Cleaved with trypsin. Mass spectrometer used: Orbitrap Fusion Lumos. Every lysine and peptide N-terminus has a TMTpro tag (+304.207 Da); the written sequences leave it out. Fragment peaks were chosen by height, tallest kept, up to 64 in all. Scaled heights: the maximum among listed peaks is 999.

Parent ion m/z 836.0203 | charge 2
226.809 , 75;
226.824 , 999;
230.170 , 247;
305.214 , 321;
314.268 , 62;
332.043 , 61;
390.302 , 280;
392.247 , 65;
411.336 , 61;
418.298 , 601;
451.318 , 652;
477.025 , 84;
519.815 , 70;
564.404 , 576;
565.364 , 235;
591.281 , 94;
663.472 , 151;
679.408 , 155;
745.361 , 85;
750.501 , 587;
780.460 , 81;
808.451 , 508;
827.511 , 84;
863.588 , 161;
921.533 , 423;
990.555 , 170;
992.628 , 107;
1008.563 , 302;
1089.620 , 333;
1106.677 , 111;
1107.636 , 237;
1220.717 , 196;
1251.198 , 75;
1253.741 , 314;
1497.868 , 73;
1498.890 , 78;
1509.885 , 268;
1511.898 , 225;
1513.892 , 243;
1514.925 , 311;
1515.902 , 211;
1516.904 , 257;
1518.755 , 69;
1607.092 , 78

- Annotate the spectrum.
  305.214 whole tag, 390.302 a1, 418.298 b1, 451.318 y1, 564.404 y2, 565.364 b2, 663.472 y3, 679.408 b3, 750.501 y4, 780.460 a4, 808.451 b4, 827.511 precursor-NH3^2, 863.588 y5, 921.533 b5, 990.555 b6-H2O, 992.628 y6, 1008.563 b6, 1089.620 b7-H2O, 1106.677 y7, 1107.636 b7, 1220.717 b8, 1253.741 y8

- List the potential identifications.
  IFNEISVIK
ID confidence: 99%

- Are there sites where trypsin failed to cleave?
  Count: 0.